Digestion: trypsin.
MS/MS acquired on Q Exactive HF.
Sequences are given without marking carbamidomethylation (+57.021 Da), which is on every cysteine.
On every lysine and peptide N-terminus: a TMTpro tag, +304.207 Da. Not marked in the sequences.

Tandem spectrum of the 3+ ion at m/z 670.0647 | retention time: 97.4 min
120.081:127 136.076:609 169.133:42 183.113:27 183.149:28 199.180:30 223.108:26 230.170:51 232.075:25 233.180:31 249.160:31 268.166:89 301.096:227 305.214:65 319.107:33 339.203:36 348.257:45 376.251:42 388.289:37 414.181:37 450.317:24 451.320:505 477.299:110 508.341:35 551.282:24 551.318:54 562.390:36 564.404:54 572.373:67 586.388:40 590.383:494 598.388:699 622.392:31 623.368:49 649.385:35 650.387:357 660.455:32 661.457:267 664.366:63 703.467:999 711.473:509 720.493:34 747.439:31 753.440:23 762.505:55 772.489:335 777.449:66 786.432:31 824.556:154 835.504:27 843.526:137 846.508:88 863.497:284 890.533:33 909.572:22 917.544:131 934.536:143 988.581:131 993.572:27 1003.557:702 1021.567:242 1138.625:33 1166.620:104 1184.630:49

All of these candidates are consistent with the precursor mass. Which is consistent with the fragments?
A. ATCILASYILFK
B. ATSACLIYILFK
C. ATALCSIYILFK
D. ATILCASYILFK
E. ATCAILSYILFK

The answer is ATILCASYILFK, option D.

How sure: secure
Fragment ions: {"703.467": "b(4)", "1003.557": "b(7)-H2O", "598.388": "y(2)", "136.076": "immonium Y", "711.473": "y(3)", "451.320": "y(1)", "590.383": "b(3)", "863.497": "b(5)", "1021.567": "b(7)", "301.096": "internal CAS-H2O", "824.556": "y(4)", "934.536": "b(6)", "120.081": "immonium F", "477.299": "b(2)", "1166.620": "b(8)-H2O", "572.373": "b(3)-H2O", "305.214": "whole tag", "1184.630": "b(8)", "348.257": "a(1)", "376.251": "b(1)", "562.390": "a(3)", "319.107": "internal CAS", "993.572": "a(7)", "835.504": "a(5)", "232.075": "internal CA"}
Another precursor seems to contribute: M[Oxidation]VVPVAALFTPLK [z=3] - b(2) 551.318, y(2) 564.404, b(3) 650.387, y(3) 661.457, b(4) 747.439, y(4) 762.505, b(5) 846.508, y(5) 909.572, b(6) 917.544, b(7) 988.581